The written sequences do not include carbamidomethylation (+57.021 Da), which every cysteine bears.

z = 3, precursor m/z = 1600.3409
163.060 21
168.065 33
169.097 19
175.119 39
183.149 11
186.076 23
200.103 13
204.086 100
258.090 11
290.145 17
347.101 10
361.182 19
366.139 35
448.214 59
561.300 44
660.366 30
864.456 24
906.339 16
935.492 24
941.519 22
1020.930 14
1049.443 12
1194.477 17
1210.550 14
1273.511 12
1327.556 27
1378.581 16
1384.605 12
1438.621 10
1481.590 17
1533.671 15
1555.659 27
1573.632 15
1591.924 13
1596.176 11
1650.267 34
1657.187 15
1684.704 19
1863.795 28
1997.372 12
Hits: unassigned

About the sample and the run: The protease used was trypsin. MS2 fragmentation method: HCD.